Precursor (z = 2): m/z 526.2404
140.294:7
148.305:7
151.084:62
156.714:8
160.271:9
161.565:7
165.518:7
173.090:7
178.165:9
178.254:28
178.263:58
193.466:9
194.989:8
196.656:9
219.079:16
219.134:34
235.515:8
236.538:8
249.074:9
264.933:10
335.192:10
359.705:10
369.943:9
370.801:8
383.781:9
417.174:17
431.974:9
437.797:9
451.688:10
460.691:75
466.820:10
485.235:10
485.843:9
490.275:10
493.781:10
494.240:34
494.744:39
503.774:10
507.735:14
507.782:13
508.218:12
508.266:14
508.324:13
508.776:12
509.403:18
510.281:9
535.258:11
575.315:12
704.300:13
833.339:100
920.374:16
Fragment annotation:
- y2 +SL, 219.13
- y5 +RAE, 575.32
- b2 +M[Oxidation]A, 219.08
- b6, 704.30
- b7 +E, 833.34
- b7^2, 417.17
- b8 +S, 920.37
- b8^2, 460.69
- b8-18^2, 451.69
- precursor-64^2, 494.24
- precursor-64^2 13C, 494.74
ID: M[Oxidation]AEERAESL
Conf.: 98%
Next best: none close
Monoisotopic mass: 1050.4652 Da | Precursor error: +1.0 ppm | Matched intensity: 42% | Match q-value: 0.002 | Protein: Dynactin subunit 1 (DCTN1, Q14203) | Taxon: Homo sapiens

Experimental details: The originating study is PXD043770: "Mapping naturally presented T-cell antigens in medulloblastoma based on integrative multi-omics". Species of origin: Homo sapiens. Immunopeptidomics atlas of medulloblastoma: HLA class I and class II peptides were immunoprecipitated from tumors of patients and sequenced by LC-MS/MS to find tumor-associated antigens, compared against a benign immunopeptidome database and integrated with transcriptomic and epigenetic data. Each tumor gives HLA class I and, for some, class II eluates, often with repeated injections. The sample: material: brain tumor tissue; clinical group: medulloblastoma; extract: HLA class I immunoprecipitation (W6/32). Undigested sample; no protease applied. The mass spectrometer used was Orbitrap Fusion Lumos, with CID as the fragmentation method.